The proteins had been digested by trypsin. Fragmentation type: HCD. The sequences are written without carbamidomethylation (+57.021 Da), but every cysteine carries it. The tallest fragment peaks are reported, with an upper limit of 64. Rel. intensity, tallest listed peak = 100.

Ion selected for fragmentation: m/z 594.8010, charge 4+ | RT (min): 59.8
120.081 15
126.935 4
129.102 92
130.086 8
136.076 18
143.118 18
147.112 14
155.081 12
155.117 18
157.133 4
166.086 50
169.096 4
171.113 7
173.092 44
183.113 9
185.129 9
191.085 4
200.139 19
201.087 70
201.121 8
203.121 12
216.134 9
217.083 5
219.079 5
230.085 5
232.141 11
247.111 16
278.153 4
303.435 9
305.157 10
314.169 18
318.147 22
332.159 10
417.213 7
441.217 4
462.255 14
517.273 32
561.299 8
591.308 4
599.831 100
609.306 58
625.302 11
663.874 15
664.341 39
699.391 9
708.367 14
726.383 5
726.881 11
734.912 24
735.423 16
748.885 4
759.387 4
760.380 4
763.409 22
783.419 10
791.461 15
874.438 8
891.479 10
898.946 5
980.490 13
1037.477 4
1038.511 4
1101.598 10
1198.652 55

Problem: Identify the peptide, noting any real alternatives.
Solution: VM[+15.9949]AVYDSVKDITDSKVPAYMK
Chance of being right: 0.99

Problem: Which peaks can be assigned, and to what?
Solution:
  129.10 y1-H2O
  130.09 y1-NH3
  136.08 Y immonium
  147.11 y1
  183.11 b2-CH4SO
  247.11 b2
  278.15 y2
  305.16 y5^2+
  318.15 b3
  417.21 b4
  441.22 y3
  462.26 y8^2+
  561.30 y15^3+
  609.31 y5
  708.37 y6
  898.95 y16^2+
  980.49 y17^2+